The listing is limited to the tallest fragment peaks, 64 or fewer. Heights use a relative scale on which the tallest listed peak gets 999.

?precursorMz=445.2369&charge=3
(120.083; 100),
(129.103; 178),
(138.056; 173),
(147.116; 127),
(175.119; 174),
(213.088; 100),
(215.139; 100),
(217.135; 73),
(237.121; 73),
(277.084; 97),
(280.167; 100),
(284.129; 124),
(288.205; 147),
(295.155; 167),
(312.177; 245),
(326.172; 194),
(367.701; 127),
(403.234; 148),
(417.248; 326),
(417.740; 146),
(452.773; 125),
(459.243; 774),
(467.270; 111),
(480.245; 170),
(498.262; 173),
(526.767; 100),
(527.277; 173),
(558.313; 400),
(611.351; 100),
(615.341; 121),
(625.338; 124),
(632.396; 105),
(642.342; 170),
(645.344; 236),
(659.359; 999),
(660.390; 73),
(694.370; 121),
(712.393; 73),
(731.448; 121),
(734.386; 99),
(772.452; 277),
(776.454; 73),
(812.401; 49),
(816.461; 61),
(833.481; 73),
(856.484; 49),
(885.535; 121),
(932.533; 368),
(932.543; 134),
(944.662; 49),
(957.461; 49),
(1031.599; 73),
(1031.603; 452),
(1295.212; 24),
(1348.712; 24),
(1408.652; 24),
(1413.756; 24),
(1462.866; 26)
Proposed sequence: AM[+15.9949]ETLITVFHR, confident
Modifications: oxidation on M2
Error: +2.1 ppm
Backbone bonds with an ion: 7 of 10
Peak labels:
(120.083; 100) <imm F>,
(129.103; 178) <unassigned>,
(138.056; 173) <unassigned>,
(147.116; 127) <unassigned>,
(175.119; 174) <y1>,
(213.088; 100) <unassigned>,
(215.139; 100) <unassigned>,
(217.135; 73) <unassigned>,
(237.121; 73) <unassigned>,
(277.084; 97) <unassigned>,
(280.167; 100) <unassigned>,
(284.129; 124) <unassigned>,
(288.205; 147) <unassigned>,
(295.155; 167) <y2-NH3>,
(312.177; 245) <y2>,
(326.172; 194) <unassigned>,
(367.701; 127) <unassigned>,
(403.234; 148) <unassigned>,
(417.248; 326) <unassigned>,
(417.740; 146) <unassigned>,
(452.773; 125) <unassigned>,
(459.243; 774) <y3>,
(467.270; 111) <unassigned>,
(480.245; 170) <unassigned>,
(498.262; 173) <unassigned>,
(526.767; 100) <unassigned>,
(527.277; 173) <unassigned>,
(558.313; 400) <y4>,
(611.351; 100) <unassigned>,
(615.341; 121) <unassigned>,
(625.338; 124) <unassigned>,
(632.396; 105) <unassigned>,
(642.342; 170) <y5-NH3>,
(645.344; 236) <unassigned>,
(659.359; 999) <y5>,
(660.390; 73) <unassigned>,
(694.370; 121) <unassigned>,
(712.393; 73) <unassigned>,
(731.448; 121) <unassigned>,
(734.386; 99) <unassigned>,
(772.452; 277) <y6>,
(776.454; 73) <unassigned>,
(812.401; 49) <unassigned>,
(816.461; 61) <unassigned>,
(833.481; 73) <unassigned>,
(856.484; 49) <unassigned>,
(885.535; 121) <y7>,
(932.533; 368) <unassigned>,
(932.543; 134) <unassigned>,
(944.662; 49) <unassigned>,
(957.461; 49) <unassigned>,
(1031.599; 73) <unassigned>,
(1031.603; 452) <unassigned>,
(1295.212; 24) <unassigned>,
(1348.712; 24) <unassigned>,
(1408.652; 24) <unassigned>,
(1413.756; 24) <unassigned>,
(1462.866; 26) <unassigned>

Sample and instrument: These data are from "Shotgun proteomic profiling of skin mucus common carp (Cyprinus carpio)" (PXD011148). Sample source (organism): Cyprinus carpio. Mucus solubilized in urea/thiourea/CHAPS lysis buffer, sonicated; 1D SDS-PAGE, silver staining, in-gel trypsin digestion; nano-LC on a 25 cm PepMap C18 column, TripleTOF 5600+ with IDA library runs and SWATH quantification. Experimental condition: material: skin mucus; treatment: Ichthyophthirius multifiliis exposure by cohabitation; time: 9 days post-exposure; group: exposed 9 days. The digesting enzyme was trypsin. Instrument: TripleTOF 5600.